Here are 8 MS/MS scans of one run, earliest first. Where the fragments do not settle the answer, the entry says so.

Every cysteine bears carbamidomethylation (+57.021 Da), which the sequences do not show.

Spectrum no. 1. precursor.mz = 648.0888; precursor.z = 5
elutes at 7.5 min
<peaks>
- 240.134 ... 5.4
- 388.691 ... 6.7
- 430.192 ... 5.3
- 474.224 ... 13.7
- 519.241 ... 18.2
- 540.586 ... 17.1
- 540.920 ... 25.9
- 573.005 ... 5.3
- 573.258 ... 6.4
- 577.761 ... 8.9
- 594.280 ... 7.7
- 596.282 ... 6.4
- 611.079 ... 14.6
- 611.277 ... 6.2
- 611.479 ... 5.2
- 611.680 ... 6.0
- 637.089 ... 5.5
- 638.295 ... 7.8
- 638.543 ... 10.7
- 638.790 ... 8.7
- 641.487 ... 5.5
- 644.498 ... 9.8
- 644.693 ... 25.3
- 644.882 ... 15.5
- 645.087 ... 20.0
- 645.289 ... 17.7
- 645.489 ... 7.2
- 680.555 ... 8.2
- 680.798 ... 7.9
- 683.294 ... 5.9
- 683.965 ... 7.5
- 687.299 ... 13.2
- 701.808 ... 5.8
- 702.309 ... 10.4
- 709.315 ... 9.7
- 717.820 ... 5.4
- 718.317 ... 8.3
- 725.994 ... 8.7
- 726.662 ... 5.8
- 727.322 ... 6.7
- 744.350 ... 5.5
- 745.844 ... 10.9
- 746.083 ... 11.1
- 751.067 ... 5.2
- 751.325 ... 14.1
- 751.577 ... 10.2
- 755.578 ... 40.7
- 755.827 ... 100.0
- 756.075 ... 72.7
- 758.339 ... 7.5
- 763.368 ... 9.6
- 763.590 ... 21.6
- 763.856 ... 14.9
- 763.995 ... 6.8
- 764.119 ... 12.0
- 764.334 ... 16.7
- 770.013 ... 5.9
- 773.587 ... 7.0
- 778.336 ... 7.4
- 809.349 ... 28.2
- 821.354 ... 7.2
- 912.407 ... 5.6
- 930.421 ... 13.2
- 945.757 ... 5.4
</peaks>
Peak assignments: y5 = 519.241, y7(2+) +EK = 388.691, y9(2+) +GN = 474.224, y13(2+) = 717.820, y15(3+) +GK = 540.586, y19(3+) = 683.965, y20(3+) +K = 726.662, b7 = 687.299, b9 +KD = 930.421, b11(2+) +EK = 594.280, b15(2+) = 809.349, b21(3+) = 763.995, y13-17(2+) = 709.315, b9-18 = 912.407, precursor-18(5+) = 644.498, precursor-17(5+) = 644.693, GKED internal = 430.192, y15(3+)+i = 540.920, y13(2+)+i = 718.317, b21(3+)+i = 764.334
Sequences that fit: {"GEAGKEDKDEKGEEDGKEDKN(deam)GNEKGEDAK": 0.85}
Elemental formula: C128H206N38O60
Protein: High mobility group nucleosome-binding domain-containing protein 5 (HMGN5, P82970)
Residues: 142-171
Taxon: Homo sapiens

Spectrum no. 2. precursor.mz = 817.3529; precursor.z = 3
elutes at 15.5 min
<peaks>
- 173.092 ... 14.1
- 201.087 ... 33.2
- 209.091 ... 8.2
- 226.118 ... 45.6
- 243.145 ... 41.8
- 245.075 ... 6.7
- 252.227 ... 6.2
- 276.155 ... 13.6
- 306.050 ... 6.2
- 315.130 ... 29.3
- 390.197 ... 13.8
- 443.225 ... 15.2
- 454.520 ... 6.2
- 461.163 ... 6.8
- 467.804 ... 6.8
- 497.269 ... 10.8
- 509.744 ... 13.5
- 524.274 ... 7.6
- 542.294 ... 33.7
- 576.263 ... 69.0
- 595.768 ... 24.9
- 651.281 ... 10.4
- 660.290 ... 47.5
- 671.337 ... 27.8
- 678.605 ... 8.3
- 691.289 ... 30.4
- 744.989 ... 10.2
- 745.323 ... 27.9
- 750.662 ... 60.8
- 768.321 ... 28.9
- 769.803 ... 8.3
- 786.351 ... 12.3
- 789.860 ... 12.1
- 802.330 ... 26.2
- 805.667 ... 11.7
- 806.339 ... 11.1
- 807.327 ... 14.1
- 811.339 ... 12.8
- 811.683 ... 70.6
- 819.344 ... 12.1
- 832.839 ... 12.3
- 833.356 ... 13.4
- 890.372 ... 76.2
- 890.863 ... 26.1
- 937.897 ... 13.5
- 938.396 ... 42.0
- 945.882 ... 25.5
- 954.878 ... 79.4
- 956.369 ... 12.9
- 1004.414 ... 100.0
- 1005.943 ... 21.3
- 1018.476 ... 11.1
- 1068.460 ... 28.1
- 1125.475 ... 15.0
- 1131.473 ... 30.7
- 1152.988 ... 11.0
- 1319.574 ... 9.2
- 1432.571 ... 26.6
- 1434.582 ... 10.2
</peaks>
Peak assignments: y2 +EK = 276.155, y3 +N = 390.197, y5 +GE = 576.263, y6 +D = 691.289, y7 +Q = 819.344, y8 +A = 890.372, y9 +K = 1018.476, y9(2+) = 509.744, y11(2+) +GD = 595.768, y12 +E = 1319.574, y12(2+) = 660.290, y13 +D = 1434.582, y14(2+) +T = 768.321, y15(2+) +E = 832.839, y17(2+) +EN(deam) = 954.878, y18(2+) +V = 1004.414, y19(2+) +K = 1068.460, y20(2+) +N = 1125.475, y20(3+) = 750.662, b2 +AE = 201.087, b3 +N = 315.130, b4 +K = 443.225, b5 +V = 542.294, b6 +E = 671.337, b7 +N(deam) = 786.351, b10 +ETD = 1131.473, b13 +EGD = 1432.571, b17(2+) = 937.897, y7-17 = 802.330, y12-18(2+) = 651.281, y17-18(2+) = 945.882, b5-18 = 524.274, a2 = 173.092, precursor-18(3+) = 811.339, precursor-17(3+) = 811.683, NK internal = 243.145, EN(deam) internal = 245.075
Sequences that fit: {"AENKVEN(deam)ETDEGDKAQDGENEK": 0.99}
Elemental formula: C96H152N28O47
Protein: SWI/SNF complex subunit SMARCC1 (SMARCC1, Q92922)
Residues: 793-814
Taxon: Homo sapiens

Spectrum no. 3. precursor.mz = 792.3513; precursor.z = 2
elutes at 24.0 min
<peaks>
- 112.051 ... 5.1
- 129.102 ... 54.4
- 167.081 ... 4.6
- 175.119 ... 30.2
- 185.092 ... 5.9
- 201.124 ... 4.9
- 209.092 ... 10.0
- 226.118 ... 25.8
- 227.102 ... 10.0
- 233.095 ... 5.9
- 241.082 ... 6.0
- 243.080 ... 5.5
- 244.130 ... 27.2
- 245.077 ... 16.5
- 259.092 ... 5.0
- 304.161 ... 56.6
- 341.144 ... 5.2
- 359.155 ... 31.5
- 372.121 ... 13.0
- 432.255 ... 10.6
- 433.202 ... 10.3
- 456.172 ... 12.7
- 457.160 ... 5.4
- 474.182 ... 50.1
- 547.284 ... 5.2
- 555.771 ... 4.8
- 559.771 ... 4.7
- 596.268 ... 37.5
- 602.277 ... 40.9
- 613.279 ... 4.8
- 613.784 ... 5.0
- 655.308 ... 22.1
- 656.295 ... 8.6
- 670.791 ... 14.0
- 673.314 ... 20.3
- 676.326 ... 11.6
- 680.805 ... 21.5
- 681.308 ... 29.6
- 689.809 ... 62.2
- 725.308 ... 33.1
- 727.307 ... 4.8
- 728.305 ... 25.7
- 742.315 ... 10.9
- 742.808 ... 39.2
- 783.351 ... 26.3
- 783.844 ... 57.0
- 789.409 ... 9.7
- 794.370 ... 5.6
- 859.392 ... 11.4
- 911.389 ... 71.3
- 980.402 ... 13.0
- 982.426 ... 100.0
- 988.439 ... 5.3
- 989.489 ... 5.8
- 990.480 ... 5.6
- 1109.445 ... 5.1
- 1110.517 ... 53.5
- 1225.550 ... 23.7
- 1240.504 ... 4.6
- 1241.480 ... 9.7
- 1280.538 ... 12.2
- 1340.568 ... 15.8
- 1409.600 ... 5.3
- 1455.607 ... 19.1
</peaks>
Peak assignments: y1 +R = 175.119, y2 +E = 304.161, y3 +E = 433.202, y4 +Y = 596.268, y5 +E = 725.308, y6 +W = 911.389, y7 +A = 982.426, y8 +K = 1110.517, y8(2+) = 555.771, y9 +D = 1225.550, y9(2+) = 613.279, y10 +D = 1340.568, y10(2+) = 670.791, y11 +D = 1455.607, y11(2+) = 728.305, b2 +KD = 244.130, b3 +D = 359.155, b4 +D = 474.182, b5 +K = 602.277, b6 +A = 673.314, b7 +W = 859.392, b8 +E = 988.439, b10 +YE = 1280.538, b11 +E = 1409.600, b2-18 = 226.118, b2-17 = 227.102, b3-18 = 341.144, b4-18 = 456.172, b4-17 = 457.160, b6-18 = 655.308, b6-17 = 656.295, precursor-18(2+) = 783.351, precursor-17(2+) = 783.844, EE-18 internal = 241.082, EE internal = 259.092, y9(2+)+i = 613.784
Sequences that fit: {"KDDDKAWEYEER": 0.99}
Elemental formula: C68H98N18O26
Protein: Nipped-B-like protein (NIPBL, Q6KC79)
Residues: 1109-1120
Taxon: Homo sapiens

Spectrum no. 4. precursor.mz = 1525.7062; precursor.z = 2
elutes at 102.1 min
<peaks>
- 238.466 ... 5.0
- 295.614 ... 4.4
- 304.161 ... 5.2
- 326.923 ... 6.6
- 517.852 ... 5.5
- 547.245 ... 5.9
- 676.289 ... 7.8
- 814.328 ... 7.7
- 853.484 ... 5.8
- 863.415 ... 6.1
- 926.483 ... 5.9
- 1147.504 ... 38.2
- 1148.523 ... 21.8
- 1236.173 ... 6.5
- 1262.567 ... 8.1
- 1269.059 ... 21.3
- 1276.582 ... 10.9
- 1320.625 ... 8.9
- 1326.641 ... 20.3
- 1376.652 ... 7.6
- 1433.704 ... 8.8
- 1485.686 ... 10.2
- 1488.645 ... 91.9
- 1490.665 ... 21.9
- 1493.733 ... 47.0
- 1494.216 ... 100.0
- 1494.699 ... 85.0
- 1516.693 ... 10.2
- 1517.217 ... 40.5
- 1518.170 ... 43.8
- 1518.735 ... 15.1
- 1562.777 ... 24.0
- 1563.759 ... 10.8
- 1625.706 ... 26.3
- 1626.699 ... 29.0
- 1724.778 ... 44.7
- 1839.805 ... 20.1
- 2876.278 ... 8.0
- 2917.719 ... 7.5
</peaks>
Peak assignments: y2 +ER = 304.161, y4 +NE = 547.245, y5 +E = 676.289, y9 = 1147.504, y10 +D = 1262.567, y12 +PE = 1488.645, y13 +H = 1625.706, y14 +V = 1724.778, y15 +D = 1839.805, b13 = 1326.641, b15 +VH = 1562.777, b26 = 2876.278, b8-17 = 814.328, precursor-18(2+) = 1516.693, precursor-17(2+) = 1517.217, y13+i = 1626.699
Sequences that fit: {"NAINSPM(ox)SPALVDVHPEDTQLEENEER": 0.90}
Elemental formula: C126H200N36O50S
Protein: Beta-parvin (PARVB, Q9HBI1)
Residues: 47-73
Taxon: Homo sapiens

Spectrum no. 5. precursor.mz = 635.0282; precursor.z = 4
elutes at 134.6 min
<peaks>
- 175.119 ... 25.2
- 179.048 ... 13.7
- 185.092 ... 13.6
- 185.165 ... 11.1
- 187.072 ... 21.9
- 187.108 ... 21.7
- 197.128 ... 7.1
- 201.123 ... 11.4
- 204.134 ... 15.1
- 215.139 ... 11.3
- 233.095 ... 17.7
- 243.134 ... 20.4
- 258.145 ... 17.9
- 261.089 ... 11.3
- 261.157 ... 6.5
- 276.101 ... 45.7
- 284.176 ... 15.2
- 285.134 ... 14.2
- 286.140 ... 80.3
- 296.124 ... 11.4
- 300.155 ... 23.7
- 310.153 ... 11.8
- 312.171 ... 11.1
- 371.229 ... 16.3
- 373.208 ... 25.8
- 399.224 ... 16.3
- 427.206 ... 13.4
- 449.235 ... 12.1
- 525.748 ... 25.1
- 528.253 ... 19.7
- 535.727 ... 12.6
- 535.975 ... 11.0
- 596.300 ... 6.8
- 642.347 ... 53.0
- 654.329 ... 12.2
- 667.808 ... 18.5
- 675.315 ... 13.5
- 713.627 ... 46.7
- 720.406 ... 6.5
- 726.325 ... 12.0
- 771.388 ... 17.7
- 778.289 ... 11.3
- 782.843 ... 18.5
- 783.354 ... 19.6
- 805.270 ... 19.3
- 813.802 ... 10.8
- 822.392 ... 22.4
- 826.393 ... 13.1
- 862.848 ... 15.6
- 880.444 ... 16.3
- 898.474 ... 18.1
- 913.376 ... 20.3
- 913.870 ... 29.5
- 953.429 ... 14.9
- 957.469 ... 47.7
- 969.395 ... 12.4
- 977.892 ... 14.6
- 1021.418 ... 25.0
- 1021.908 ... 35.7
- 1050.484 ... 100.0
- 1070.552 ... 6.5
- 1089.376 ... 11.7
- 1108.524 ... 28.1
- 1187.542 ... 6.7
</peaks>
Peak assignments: y1 +R = 175.119, y3 +HD = 427.206, y4 +T = 528.253, y5 +F = 675.315, y6 +F = 822.392, y7 +M = 953.429, y8 +P = 1050.484, y8(2+) = 525.748, y9 +H = 1187.542, y10(2+) +F = 667.808, y12(2+) +N(deam)D = 782.843, y13(2+) +C = 862.848, y14(2+) +T = 913.376, y15(2+) +E = 977.892, y16(2+) +S = 1021.418, y17(3+) +P = 713.627, b3 +VGE = 286.140, b4 +L = 399.224, y15-17(2+) = 969.395, a3 = 258.145, a4 = 371.229, PS internal = 185.092, GE internal = 187.072, EL-28 internal = 215.139, EL internal = 243.134, FH internal = 285.134, GEL internal = 300.155
Sequences that fit: {"VGELPSETCN(deam)DFHPMFFTHDR": 0.99}
Elemental formula: C111H157N29O36S2
Protein: Engulfment and cell motility protein 1 (ELMO1, Q92556)
Residues: 430-450
Taxon: Homo sapiens

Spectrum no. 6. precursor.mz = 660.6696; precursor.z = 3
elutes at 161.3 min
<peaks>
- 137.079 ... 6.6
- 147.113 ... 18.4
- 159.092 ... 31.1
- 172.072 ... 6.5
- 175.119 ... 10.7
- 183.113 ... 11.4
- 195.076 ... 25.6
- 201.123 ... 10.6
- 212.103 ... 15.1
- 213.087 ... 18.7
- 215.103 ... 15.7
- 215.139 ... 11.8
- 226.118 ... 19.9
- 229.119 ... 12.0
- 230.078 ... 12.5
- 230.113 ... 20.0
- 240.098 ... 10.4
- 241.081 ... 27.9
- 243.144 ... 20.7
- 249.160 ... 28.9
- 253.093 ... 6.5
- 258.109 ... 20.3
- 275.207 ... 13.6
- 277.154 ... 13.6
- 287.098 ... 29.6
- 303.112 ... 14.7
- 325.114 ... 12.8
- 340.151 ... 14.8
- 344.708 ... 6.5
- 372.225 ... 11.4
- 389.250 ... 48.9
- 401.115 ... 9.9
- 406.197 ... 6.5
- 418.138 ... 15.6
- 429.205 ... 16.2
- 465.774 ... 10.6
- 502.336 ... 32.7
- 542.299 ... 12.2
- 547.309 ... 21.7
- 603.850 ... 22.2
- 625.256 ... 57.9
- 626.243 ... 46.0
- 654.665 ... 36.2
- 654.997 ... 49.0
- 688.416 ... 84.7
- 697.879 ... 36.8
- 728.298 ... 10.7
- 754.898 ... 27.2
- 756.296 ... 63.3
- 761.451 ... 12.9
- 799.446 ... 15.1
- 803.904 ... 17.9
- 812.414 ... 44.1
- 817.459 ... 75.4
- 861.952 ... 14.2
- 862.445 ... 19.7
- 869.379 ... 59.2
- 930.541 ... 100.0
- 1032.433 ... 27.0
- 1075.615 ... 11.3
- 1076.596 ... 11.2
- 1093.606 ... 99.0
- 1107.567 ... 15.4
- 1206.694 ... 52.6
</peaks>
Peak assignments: y1 +K = 147.113, y2 +K = 275.207, y3 +N = 389.250, y4 +I = 502.336, y5 +W = 688.416, y5(2+) = 344.708, y6 +E = 817.459, y7 +L = 930.541, y7(2+) = 465.774, y8 +Y = 1093.606, y8(2+) = 547.309, y9 +L = 1206.694, y9(2+) = 603.850, y11(2+) +GM = 697.879, y12(2+) +N = 754.898, y13(2+) +D = 812.414, y14(2+) +V = 861.952, b2 +QE = 258.109, y3-17 = 372.225, y6-18 = 799.446, y13-17(2+) = 803.904, b2-18 = 240.098, b2-17 = 241.081, b3-17 = 340.151, b6-18 = 625.256, b6-17 = 626.243, b7-18 = 756.296, b8-18 = 869.379, a2 = 230.113, precursor-18(3+) = 654.665, precursor-17(3+) = 654.997, NG internal = 172.072, EV-28 internal = 201.123, VD internal = 215.103, EV internal = 229.119, DN internal = 230.078, NK internal = 243.144, LY-28 internal = 249.160, LY internal = 277.154, DNG internal = 287.098, NGM internal = 303.112, YLE internal = 406.197, DNGM internal = 418.138, LEWI internal = 542.299, imm. W = 159.092
Sequences that fit: {"QEVDNGMLYLEWINKK": 0.99}
Elemental formula: C89H138N22O27S
Protein: Apoptotic protease-activating factor 1 (APAF1, O14727)
Residues: 586-601
Taxon: Homo sapiens

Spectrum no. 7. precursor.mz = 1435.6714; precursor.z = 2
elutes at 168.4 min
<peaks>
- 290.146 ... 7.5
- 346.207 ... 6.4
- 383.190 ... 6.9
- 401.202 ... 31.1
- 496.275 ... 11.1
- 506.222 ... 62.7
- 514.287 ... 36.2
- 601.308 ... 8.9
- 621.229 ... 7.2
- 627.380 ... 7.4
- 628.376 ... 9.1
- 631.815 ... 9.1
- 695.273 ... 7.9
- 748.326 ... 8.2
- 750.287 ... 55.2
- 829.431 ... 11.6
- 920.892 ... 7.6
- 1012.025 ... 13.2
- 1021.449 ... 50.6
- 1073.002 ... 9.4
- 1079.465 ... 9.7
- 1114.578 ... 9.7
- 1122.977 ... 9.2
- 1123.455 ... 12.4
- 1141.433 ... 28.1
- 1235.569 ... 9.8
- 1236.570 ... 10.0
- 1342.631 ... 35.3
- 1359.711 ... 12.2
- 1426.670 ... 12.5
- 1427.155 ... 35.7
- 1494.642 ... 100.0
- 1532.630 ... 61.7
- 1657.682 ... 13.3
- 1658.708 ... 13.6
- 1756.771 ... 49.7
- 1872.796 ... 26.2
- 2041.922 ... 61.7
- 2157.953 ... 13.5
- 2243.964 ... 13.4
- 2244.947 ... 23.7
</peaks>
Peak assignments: y2 +DR = 290.146, y4 +SE = 506.222, y6 +ED = 750.287, y9 +EFD = 1141.433, y12 +PQK = 1494.642, y13 +Y = 1657.682, y14 +V = 1756.771, y17 +GID = 2041.922, y17(2+) = 1021.449, y19 +SN(deam) = 2243.964, y21(2+) +LL = 1235.569, b4 = 401.202, b5 +L = 514.287, b6 +L = 627.380, b8 +SN(deam) = 829.431, b11 +GID = 1114.578, b4-18 = 383.190, b5-18 = 496.275, precursor-18(2+) = 1426.670, precursor-17(2+) = 1427.155
Sequences that fit: {"ITADLLSN(deam)GIDVYPQKEFDEDSEDR": 0.90}
Elemental formula: C123H188N30O49
Protein: Septin-9 (SEPTIN9, Q9UHD8)
Residues: 461-485
Taxon: Homo sapiens

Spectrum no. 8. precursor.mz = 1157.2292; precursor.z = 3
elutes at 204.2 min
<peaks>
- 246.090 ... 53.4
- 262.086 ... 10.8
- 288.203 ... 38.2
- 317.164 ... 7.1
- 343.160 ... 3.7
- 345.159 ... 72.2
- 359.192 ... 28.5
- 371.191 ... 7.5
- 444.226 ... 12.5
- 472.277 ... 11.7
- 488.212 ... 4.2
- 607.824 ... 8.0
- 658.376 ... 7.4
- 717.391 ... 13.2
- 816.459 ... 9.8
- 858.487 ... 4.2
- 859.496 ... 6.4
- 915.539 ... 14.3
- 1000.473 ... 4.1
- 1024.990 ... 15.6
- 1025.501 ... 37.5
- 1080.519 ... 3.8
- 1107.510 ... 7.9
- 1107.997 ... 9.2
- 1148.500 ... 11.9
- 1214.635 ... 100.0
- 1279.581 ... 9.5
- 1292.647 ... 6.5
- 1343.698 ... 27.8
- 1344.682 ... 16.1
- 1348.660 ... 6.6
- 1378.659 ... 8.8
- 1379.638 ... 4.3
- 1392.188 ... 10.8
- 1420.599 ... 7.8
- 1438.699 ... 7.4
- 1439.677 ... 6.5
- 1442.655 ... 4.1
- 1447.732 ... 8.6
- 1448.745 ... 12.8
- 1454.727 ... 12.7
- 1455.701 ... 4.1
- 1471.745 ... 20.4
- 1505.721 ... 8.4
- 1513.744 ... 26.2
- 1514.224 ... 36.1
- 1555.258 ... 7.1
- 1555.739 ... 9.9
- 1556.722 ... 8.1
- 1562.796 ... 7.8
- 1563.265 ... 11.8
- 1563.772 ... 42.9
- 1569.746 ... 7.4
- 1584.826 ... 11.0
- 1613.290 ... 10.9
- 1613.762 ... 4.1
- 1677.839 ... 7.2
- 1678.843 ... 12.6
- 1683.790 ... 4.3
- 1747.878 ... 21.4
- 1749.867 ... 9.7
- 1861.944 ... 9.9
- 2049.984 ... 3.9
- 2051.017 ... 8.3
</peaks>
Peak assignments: y2 +LR = 288.203, y6 = 717.391, y6(2+) = 359.192, y7 +V = 816.459, y8 +V = 915.539, y11 +PSD = 1214.635, y11(2+) = 607.824, y12 +E = 1343.698, y13 +Q = 1471.745, y14 +I = 1584.826, y15 +Y = 1747.878, y22(2+) = 1292.647, y24(2+) +AQ = 1392.188, y26(2+) +N(deam)Q = 1513.744, y27(2+) +V = 1563.265, b2 +NM = 246.090, b3 +V = 345.159, b4 +V = 444.226, y13-17 = 1454.727, a3 = 317.164, VN(deam)Q internal = 343.160, IQE internal = 371.191, y27(2+)+i = 1563.772
Sequences that fit: {"NMVVN(deam)QAQSCPEHIIYIQEPSDVVNSLDLR": 0.55, "NMVVNQ(deam)AQSCPEHIIYIQEPSDVVNSLDLR": 0.35}
Protein: Integrin alpha-2 (ITGA2, P17301)
Residues: 728-757
Taxon: Homo sapiens

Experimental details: The sample was prepared from Homo sapiens. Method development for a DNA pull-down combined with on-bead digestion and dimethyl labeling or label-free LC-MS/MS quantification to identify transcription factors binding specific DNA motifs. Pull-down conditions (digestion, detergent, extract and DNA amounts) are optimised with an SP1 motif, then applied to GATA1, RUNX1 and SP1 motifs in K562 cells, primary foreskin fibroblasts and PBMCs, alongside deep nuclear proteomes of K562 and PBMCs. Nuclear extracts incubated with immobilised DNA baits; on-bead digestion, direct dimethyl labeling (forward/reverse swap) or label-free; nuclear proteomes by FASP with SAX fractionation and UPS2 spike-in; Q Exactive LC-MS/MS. Sample details: material: peripheral blood mononuclear cell nuclear extract; treatment: none (nuclear proteome); extract: nuclear extract, FASP digest; method: label-free, SAX fractionation; fraction: SAX pH 3. The enzyme used for digestion was trypsin. Fragmentation type: HCD.